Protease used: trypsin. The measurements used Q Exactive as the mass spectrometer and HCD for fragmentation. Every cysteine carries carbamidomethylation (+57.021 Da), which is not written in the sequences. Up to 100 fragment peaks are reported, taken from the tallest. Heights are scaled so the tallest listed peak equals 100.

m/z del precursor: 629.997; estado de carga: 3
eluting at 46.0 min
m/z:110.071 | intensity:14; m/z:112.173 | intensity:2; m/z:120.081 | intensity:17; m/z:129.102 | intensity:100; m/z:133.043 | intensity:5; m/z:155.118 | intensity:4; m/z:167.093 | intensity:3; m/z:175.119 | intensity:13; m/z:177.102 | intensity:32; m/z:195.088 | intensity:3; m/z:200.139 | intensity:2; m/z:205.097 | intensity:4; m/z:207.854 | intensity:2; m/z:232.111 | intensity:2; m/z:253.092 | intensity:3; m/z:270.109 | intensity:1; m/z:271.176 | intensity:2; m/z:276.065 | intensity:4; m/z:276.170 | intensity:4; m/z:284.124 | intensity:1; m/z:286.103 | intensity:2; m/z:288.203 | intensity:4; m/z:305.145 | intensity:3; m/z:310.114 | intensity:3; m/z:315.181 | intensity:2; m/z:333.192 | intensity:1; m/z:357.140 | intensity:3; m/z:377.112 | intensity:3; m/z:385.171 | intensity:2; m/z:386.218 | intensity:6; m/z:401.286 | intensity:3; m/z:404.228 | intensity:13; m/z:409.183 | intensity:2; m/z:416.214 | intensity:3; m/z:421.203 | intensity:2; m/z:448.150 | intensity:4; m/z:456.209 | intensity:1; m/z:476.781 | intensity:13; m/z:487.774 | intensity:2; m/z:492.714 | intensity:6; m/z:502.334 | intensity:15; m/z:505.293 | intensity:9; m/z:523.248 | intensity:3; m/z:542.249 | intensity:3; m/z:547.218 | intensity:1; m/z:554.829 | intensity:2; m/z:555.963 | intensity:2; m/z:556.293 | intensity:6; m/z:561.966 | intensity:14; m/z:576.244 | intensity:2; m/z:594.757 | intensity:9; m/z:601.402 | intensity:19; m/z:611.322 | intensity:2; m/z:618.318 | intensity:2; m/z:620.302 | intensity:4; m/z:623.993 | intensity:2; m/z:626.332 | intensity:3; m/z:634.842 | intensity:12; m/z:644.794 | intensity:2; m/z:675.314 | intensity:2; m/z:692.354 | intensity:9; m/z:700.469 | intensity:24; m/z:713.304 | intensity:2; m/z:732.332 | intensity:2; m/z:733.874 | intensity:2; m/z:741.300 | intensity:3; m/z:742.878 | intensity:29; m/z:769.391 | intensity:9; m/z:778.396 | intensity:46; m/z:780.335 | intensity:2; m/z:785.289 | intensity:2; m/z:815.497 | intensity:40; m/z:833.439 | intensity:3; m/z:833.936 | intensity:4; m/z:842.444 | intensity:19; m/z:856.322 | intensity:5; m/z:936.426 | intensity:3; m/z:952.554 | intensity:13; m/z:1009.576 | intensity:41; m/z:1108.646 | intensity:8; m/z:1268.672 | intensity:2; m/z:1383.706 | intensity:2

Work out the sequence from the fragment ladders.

The 3+ precursor at m/z 629.997 corresponds to a neutral mass of 1886.969 Da.

y ladder, read from the C-terminal end, beginning with water plus a proton (19.018):
y1 175.119: +156.101 = R
y2 288.203: +113.084 = L/I
y3 401.286: +113.083 = L/I
y4 502.334: +101.048 = T
y5 601.402: +99.068 = V
y6 700.469: +99.067 = V
y7 815.497: +115.028 = D
y8 952.554: +137.057 = H
y9 1009.576: +57.022 = G
y10 1108.646: +99.070 = V
y11 1268.672: +160.026 = C(+57.02)
y12 1383.706: +115.034 = D
Spacing between the final y ion and MH+: 504.27 = a gap, left open

The b series goes from the N-terminus, and its starting value is a proton (1.007):
b2 205.097: +204.090 = a gap (could be F + G, in either order)
b3 333.192: +128.095 = K
b4 404.228: +71.036 = A
b6 620.302: +216.074 = a gap (could be D + T, or E + S, in either order)
b7 780.335: +160.033 = C(+57.02)
b? 936.426: +156.091 = a gap (could be R, or G + V, in either order)

From b 404.228, y 1383.706 and the neutral mass: 101.05 = T

Result: {204.090}KATDCVGHDVVTLLR, incomplete where a mass is shown. L is written for L/I.

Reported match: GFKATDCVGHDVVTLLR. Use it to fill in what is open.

204.090: GF, 204.090 by calculation
Peptide mass: 1886.967 Da (calculated).

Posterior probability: 0.99
Marked peaks:
y14^2+ 778.396
y9 1009.576
y7 815.497
a2 177.102
y13^2+ 742.878
y6 700.469
y5 601.402
y15^2+ 842.444
Imm-F 120.081
y4 502.334
Imm-H 110.071
y15^3+ 561.966
b4 404.228
y8 952.554
y1 175.119
y8^2+ 476.781
y11^2+ 634.842
y12^2+ 692.354
y9^2+ 505.293
y14-H2O^2+ 769.391
b11^2+ 594.757
y10 1108.646
b4-H2O 386.218
Imm-C(cam) 133.043
b2 205.097
b6 620.302
internal FK 276.170
y2 288.203
y15-NH3^2+ 833.936
internal DC 276.065
internal ATDC 448.150
internal GH 195.088
y3 401.286
internal TDC 377.112
b9 936.426
internal KATD 416.214
y11-NH3^2+ 626.332
internal GHD 310.114
y15-H2O^2+ 833.439
internal GH-CO 167.093
internal HD 253.092
b3-H2O 315.181
y11 1268.672
y2-NH3 271.176
y13-H2O^2+ 733.874
y10^2+ 554.829
internal KA 200.139
internal VGHD 409.183
y12 1383.706
b7 780.335
prec-H2O^3+ 623.993
b3 333.192